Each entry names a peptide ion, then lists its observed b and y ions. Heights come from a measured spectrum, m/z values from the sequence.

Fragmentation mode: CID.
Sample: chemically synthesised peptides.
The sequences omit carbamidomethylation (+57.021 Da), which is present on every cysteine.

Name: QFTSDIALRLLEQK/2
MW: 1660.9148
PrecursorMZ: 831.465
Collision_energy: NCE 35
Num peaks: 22
275.171 20 y2
404.214 10 y3
517.298 10 y4
542.348 50 y9(2+)
579.241 20 b5
630.382 30 y5
693.901 30 y12(2+)
694.383 20 b12(2+)
758.412 40 b13(2+)
767.435 30 y13(2+)
786.483 50 y6
899.567 30 y7
970.604 60 y8
1032.547 20 b9
1083.688 90 y9
1145.631 20 b10
1198.715 20 y10
1258.715 50 b11
1285.747 20 y11
1386.795 30 y12
1387.758 100 b12
1515.817 10 b13

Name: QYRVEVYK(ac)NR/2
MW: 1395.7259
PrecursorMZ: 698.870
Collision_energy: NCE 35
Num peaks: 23
289.162 7 y2
292.129 3 b2
338.674 2 b5(2+)
388.208 7 b6(2+)
425.725 2 y6(2+)
448.230 23 b3
459.267 18 y3
469.740 4 b7(2+)
547.299 8 b4
553.309 27 y8(2+)
554.793 3 b8(2+)
611.814 6 b9(2+)
622.331 55 y4
634.841 19 y9(2+)
676.341 80 b5
721.399 100 y5
775.410 28 b6
850.442 70 y6
938.473 34 b7
949.510 81 y7
1108.579 27 b8
1222.621 35 b9
1268.675 2 y9

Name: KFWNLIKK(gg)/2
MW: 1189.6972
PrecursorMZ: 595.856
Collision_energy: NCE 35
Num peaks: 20
261.156 100 y1
276.171 15 b2
288.650 4 b4(2+)
345.192 2 b5(2+)
365.235 2 y5(2+)
389.251 79 y2
401.734 3 b6(2+)
458.274 6 y6(2+)
462.250 17 b3
465.782 9 b7(2+)
502.335 98 y3
531.808 19 y7(2+)
576.293 16 b4
615.419 28 y4
689.377 24 b5
729.462 69 y5
802.461 63 b6
915.541 97 y6
930.556 78 b7
1062.609 88 y7

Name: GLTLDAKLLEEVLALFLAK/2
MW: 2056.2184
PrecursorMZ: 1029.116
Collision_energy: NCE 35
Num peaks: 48
331.234 11 y3
385.245 9 b4
478.302 32 y4
500.271 9 b5
502.313 6 y9(2+)
527.811 6 b10(2+)
566.834 6 y10(2+)
571.309 15 b6
591.386 23 y5
592.332 19 b11(2+)
623.376 9 y11(2+)
641.866 23 b12(2+)
662.424 34 y6
679.918 6 y12(2+)
698.408 15 b13(2+)
699.404 23 b7
733.927 36 b14(2+)
743.966 21 y13(2+)
775.508 51 y7
779.484 28 y14(2+)
790.469 19 b15(2+)
812.488 49 b8
836.998 6 y15(2+)
864.003 26 b16(2+)
874.576 51 y8
893.540 45 y16(2+)
920.545 6 b17(2+)
925.572 55 b9
944.064 83 y17(2+)
956.064 15 b18(2+)
1000.606 47 y18(2+)
1003.619 53 y9
1054.614 30 b10
1132.661 72 y10
1183.657 19 b11
1245.745 92 y11
1282.725 21 b12
1358.829 100 y12
1395.809 28 b13
1466.846 32 b14
1486.924 45 y13
1557.961 17 y14
1579.931 21 b15
1672.988 15 y15
1726.999 15 b16
1786.073 4 y16
1840.083 6 b17
1911.120 4 b18

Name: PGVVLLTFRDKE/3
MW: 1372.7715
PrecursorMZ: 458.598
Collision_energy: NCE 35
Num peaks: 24
148.060 6 y1
155.081 11 b2
254.150 12 b3
276.155 5 y2
347.680 3 y5(2+)
353.218 14 b4
391.182 3 y3
398.203 15 y6(2+)
466.302 12 b5
492.305 2 b9(2+)
511.287 25 y8(2+)
547.283 8 y4
549.819 7 b10(2+)
560.822 29 y9(2+)
579.386 8 b6
610.356 23 y10(2+)
613.866 19 b11(2+)
638.867 100 y11(2+)
680.434 1 b7
694.352 9 y5
795.400 17 y6
827.503 1 b8
908.484 7 y7
1021.568 2 y8